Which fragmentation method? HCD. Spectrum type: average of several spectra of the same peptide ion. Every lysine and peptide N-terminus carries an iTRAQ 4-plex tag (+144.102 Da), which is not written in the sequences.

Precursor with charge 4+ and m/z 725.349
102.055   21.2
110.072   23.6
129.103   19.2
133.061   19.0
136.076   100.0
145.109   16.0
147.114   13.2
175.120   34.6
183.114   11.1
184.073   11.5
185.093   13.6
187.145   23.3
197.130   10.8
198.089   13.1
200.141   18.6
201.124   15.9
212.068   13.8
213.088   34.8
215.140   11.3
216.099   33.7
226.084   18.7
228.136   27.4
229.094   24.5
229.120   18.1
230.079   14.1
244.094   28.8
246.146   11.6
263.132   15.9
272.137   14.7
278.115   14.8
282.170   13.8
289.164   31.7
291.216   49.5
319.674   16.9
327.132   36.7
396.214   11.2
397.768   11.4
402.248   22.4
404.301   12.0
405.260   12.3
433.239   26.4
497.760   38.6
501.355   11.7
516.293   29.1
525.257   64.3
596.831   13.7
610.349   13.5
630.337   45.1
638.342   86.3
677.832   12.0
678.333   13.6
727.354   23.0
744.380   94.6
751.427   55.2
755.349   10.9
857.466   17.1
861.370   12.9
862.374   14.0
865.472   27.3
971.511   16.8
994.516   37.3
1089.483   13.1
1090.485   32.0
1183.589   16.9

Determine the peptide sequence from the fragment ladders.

Precursor record: m/z 725.349 | charge 4+ | neutral mass 2897.367 Da.

From the C-terminus, the y series, with water plus one proton (19.018) as its origin:
y1 175.120: +156.102 = R
y2 289.164: +114.044 = N
y3 402.248: +113.084 = L/I
y4 516.293: +114.045 = N
y5 630.337: +114.044 = N
y6 744.380: +114.043 = N
y7 857.466: +113.086 = L/I
y8 971.511: +114.045 = N
y10 1183.589: +212.078 = maybe D + P; order not shown
Last y ion to MH+: 1714.79 = a gap, left open

b fragments, read from the N-terminus, starting with one proton (1.007):
b1 282.170: +281.163 = H with the terminal +144.10
b2 396.214: +114.044 = N
b3 525.257: +129.043 = E
b4 638.342: +113.085 = L/I
b5 751.427: +113.085 = L/I
b6 865.472: +114.045 = N
b7 994.516: +129.044 = E

The complement of y 1183.589 lies 721.28 from b 994.516: a gap, left open

Partial sequence: HNELLNE<721.28><212.078>NLNNNLNR. Each L may be isoleucine.

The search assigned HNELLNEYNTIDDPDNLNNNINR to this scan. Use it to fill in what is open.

The gap of 721.28 is YNTIDD, calculated 721.292.
The gap of 212.078 is PD, calculated 212.080.
Whole peptide: calculated 2897.366 Da, measured 2897.367.

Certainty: high, 99%
Marked peaks: Imm-Y (136.08); y6 (744.38); b4 (638.34); b3 (525.26); b5 (751.43); y5 (630.34); b7(2+) (497.76); b7 (994.52); internal PDN (327.13); internal DP (213.09); y1 (175.12); internal NT (216.10); y2 (289.16); y4 (516.29); internal NE (244.09); internal LN (228.14); b6 (865.47); b6(2+) (433.24); internal NN (229.09); Imm-H (110.07); internal TI-CO (187.15); y6-NH3 (727.35); y3 (402.25); Imm-E (102.06); internal NE-H2O (226.08); internal LN-CO (200.14); internal ID (229.12); y7 (857.47); b4(2+) (319.67); y10 (1183.59); y8 (971.51); whole tag (145.11); internal ID-CO (201.12); b3(2+) (263.13); internal YN (278.12); y2-NH3 (272.14); internal DN (230.08); b1 (282.17); internal DP-CO (185.09); b10-H2O(2+)+i (678.33); a4 (610.35); internal NT-H2O (198.09); b10-H2O(2+) (677.83); internal TI (215.14); b2 (396.21); y13-NH3(2+) (755.35); internal TI-H2O (197.13)